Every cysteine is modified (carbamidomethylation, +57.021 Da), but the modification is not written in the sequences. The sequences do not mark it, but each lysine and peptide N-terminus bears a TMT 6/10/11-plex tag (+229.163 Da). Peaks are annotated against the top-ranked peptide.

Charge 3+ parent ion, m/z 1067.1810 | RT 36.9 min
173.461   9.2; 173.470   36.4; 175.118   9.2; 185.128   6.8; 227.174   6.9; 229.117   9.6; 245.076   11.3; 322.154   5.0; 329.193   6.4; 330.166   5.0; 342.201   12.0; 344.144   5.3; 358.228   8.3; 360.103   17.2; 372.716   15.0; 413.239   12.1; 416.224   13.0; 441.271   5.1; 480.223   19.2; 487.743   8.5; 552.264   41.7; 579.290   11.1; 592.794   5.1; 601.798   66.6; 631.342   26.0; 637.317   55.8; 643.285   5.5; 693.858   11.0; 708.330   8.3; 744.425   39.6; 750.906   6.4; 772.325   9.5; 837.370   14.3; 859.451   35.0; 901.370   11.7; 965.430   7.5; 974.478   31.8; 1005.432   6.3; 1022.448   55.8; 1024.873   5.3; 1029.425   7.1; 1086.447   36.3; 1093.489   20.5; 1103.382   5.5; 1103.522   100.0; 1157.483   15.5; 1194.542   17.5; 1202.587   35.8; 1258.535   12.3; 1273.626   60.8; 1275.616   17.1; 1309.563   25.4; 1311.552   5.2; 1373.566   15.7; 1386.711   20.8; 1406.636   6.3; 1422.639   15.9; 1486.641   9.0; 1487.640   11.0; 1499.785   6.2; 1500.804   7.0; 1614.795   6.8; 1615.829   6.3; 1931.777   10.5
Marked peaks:
mz,ion
1103.522,b(7)+
1273.626,b(9)+
1022.448,y(9)-CH4SO+
744.425,b(4)+
1086.447,y(9)+
1202.587,b(8)+
859.451,b(5)+
974.478,b(6)+
631.342,b(3)+
1309.563,y(12)-CH4SO+
1386.711,b(10)+
1093.489,y(10)-CH4SO+
480.223,y(4)+
1194.542,y(11)-CH4SO+
360.103,int. DDE
1422.639,y(13)-CH4SO+
1373.566,y(12)+
1157.483,y(10)+
837.370,y(7)-CH4SO+
416.224,y(4)-CH4SO+
1258.535,y(11)+
413.239,int. EVAL
342.201,int. IID
901.370,y(7)+
245.076,int. DE
579.290,y(5)-CH4SO+
1487.640,y(13)+ 13C
229.117,int. ID
772.325,y(6)+
175.118,y(1)+
1486.641,y(13)+
358.228,b(1)+
708.330,y(6)-CH4SO+
965.430,y(8)-CH4SO+
1029.425,y(8)+
227.174,int. II
185.128,int. AL
329.193,y(3)-CH4SO+
1499.785,b(11)+
643.285,y(5)+
344.144,int. IDD
441.271,int. LLDV
322.154,y(2)+
330.166,int. LDT
Candidate: QCIIDDEVALLDVLDTAGQEEYSAM(ox)R (99%)
Modifications: oxidation on M25 | Explained intensity: 71% | Cleavages seen: 22 of 25 | Protein's organism: Chaetomium thermophilum | Order taken from the database: C2-I3, D12-V13, S23-A24

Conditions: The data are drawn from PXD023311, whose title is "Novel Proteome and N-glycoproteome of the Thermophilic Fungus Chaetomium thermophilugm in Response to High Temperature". Organism: Thermochaetoides thermophila. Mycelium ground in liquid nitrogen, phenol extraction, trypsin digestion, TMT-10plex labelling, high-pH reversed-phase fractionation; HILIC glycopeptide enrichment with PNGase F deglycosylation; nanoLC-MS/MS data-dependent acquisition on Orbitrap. Sample conditions: strain: CGMCC 3.17990; material: mycelium; medium: CCM medium; time: 3 days growth; temperature: 30, 50 and 55 °C mixed in one TMT set; fraction: 4. The peptides result from digestion with trypsin. The fragmentation method was HCD, and the measurements were made on Q Exactive Plus.